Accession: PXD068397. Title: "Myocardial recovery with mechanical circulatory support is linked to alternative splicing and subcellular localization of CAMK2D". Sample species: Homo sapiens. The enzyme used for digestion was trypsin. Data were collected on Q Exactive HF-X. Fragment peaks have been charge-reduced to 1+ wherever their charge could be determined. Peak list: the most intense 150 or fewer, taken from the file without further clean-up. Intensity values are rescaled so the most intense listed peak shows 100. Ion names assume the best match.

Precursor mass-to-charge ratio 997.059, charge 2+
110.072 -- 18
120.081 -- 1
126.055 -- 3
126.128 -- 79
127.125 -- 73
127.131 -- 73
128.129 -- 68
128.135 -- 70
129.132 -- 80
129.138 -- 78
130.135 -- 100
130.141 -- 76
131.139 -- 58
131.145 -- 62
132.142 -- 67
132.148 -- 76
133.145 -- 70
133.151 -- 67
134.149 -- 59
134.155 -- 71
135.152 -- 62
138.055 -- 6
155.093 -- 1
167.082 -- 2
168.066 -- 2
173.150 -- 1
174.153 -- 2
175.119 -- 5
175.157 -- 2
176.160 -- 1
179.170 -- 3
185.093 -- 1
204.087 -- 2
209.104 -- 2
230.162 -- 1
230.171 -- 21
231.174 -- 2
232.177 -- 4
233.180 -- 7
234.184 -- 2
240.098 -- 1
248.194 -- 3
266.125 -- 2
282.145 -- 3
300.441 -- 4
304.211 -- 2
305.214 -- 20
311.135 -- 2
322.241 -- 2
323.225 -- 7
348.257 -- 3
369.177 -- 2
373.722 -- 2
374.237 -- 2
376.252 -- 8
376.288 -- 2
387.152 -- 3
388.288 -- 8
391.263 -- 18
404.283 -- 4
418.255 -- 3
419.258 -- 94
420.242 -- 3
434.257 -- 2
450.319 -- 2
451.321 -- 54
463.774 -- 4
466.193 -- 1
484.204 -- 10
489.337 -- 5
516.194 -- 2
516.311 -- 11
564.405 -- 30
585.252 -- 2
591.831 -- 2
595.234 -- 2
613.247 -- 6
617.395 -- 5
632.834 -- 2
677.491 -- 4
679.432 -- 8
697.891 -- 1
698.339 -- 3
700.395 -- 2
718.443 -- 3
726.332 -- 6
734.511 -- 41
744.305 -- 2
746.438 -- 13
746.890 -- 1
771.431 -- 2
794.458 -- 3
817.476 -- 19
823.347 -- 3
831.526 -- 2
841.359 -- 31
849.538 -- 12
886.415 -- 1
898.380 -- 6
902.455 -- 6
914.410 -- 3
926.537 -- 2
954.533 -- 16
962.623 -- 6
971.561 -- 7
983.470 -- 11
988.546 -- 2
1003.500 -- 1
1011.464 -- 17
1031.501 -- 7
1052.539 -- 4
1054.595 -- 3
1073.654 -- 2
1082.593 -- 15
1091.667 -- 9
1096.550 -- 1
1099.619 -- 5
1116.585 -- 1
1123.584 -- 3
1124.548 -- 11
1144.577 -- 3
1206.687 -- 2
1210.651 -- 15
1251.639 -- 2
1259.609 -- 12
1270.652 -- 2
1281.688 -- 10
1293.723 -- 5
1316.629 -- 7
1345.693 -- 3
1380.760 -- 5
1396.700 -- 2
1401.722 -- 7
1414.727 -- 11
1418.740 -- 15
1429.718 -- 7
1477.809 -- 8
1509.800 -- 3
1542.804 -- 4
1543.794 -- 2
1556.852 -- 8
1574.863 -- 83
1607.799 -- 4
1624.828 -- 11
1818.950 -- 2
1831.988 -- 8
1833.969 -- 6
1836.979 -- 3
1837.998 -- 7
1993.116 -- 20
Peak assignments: y1 +K[+304.2071] (451.321), y2 +I (564.405), y3 +I (677.491), y4 +G (734.511), y5 +D (849.538), y6 +L (962.623), y7 +E (1091.667), y8 +D (1206.687), y9 +S (1293.723), y10 +S (1380.760), y11 +P (1477.809), y12 +P (1574.863), b1 +[+304.2071]-N (419.258), b2 +P (516.311), b4 +PS (700.395), b6 +SD (902.455), b7 +E (1031.501), b8 +L (1144.577), b9 +D (1259.609), b10 +G (1316.629), b11 +I (1429.718), b12 +I (1542.804), y5-H2O (831.526), y7-H2O (1073.654), y12-H2O (1556.852), a1 (391.263), a7 (1003.500), a8 (1116.585), a11 (1401.722), p-NH3^2 (988.546), p (1993.116), internal-PS-H2O (167.082), internal-PS (185.093), internal-PPS (282.145), internal-PPSS (369.177), internal-PSSD (387.152), internal-PPSSD (484.204), internal-PSSDE (516.194), internal-PPSSDE (613.247), cleaved tag (305.214), reporter (126.128), reporter (127.125), reporter (127.131), reporter (128.129), reporter (128.135), reporter (129.132), reporter (129.138), reporter (130.135), reporter (130.141), reporter (131.139), reporter (131.145), reporter (132.142), reporter (132.148), reporter (133.145), reporter (133.151), reporter (134.149), reporter (134.155), reporter (135.152)
Plausible peptides:
1) [+304.2071]-NPPSSDELDGIIK[+304.2071] (99%)
Elemental formula: C75[13C]14H147N17[15N]4O29 | Monoisotopic mass: 1992.1025 Da | Cleavages seen: 12 of 12 | Source protein: Conserved oligomeric Golgi complex subunit 5 (COG5, Q9UP83) | Protein's organism: Homo sapiens | Residues the ladder does not order: none